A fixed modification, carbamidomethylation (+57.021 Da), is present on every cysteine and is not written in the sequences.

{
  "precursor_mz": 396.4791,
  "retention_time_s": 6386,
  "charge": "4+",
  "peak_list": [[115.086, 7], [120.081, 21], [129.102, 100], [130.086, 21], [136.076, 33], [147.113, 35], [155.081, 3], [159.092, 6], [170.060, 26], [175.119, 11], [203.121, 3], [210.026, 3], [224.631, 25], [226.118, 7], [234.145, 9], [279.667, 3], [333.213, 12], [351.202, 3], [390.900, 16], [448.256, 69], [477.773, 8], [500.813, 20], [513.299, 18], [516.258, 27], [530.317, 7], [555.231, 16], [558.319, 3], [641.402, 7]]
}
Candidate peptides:
* LKLHDLYAAPQVSK [0.90]
PTMs: none | Calculated monoisotopic mass: 1581.8879 Da | Matched intensity: 47% | Cleavages seen: 6 of 13 | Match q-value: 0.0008 | From protein: Lipoprotein releasing system, permease protein (lolE, Q88KY3) | Location: 226-239
Assignments:
| m/z | ion |
|---|---|
| 129.102 | y1-18 |
| 147.113 | y1 |
| 136.076 | Imm-Y |
| 130.086 | y1-17 |
| 513.299 | b9^2 |
| 333.213 | y3 |
| 234.145 | y2 |
| 477.773 | b8^2 |
| 203.121 | b5^3 |
| 279.667 | y5^2 |
| 558.319 | y5 |

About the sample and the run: Organism: Pseudomonas putida KT2440. Conditions of this sample: strain: PaW85 (KT2440 isogenic); material: whole cells; genotype: rluA deletion; medium: M9 glucose + casamino acids; time: mid-log phase. Digestion enzyme: trypsin. The peptides were measured on LTQ Orbitrap XL.